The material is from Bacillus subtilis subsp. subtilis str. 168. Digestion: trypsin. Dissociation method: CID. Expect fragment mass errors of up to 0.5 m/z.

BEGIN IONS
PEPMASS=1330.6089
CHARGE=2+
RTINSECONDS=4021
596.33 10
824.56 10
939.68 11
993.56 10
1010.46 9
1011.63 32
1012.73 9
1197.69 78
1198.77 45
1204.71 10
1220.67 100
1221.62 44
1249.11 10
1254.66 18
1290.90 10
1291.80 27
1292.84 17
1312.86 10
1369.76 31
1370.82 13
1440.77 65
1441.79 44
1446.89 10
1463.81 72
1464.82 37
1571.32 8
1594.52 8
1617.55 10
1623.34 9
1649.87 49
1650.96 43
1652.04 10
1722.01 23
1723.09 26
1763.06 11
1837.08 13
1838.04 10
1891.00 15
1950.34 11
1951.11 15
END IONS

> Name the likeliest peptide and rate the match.
SYYNLEKLWGDAPLADLDFGMNQ
Estimated probability: 0.99

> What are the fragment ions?
m/z 1220.67: y11
m/z 1197.69: b9
m/z 1463.81: y14
m/z 1440.77: b12
m/z 1649.87: y15
m/z 1198.77: b9 M+1
m/z 1221.62: y11 M+1
m/z 1441.79: b12 M+1
m/z 1464.82: y14 M+1
m/z 1011.63: b8
m/z 1369.76: b11
m/z 1291.80: y12
m/z 1723.09: b15 M+1
m/z 1722.01: b15
m/z 1254.66: b10
m/z 1292.84: y12 M+1
m/z 1891.00: y17
m/z 1370.82: b11 M+1
m/z 1837.08: b16
m/z 939.68: y8
m/z 1763.06: y16
m/z 1838.04: b16 M+1
m/z 824.56: y7
m/z 596.33: y5
m/z 993.56: y9-NH3 or b8-H2O
m/z 1012.73: b8 M+1
m/z 1010.46: y9

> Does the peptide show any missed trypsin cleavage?
1, namely after K7.